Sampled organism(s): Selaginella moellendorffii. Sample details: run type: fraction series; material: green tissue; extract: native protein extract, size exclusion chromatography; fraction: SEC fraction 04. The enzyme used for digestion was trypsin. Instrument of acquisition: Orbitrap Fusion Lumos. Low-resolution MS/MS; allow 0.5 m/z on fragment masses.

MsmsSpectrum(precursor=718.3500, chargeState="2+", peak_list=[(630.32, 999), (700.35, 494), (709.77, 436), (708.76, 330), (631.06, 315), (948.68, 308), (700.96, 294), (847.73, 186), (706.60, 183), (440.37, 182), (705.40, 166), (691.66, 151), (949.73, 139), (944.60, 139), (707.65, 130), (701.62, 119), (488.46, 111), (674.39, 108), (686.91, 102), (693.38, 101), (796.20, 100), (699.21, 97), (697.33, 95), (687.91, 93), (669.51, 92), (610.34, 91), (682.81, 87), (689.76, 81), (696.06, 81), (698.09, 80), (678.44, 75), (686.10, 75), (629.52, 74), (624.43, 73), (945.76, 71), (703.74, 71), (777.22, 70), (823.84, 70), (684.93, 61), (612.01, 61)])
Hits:
* DTTGLTTENNELK (confidence 90%)
Formula: C58H98N16O26
Theoretical neutral mass: 1434.6838 Da
Error: +1.1 ppm
Backbone bonds with an ion: 2 of 12
Observed mass: 1434.685 Da
Order not shown by the fragments: D1-L5, T7-K13
Fragment matches: 488.46 is b5+, 709.77 is precursor-H2O++, 847.73 is y7+, 948.68 is y8+, 949.73 is y8+ isotope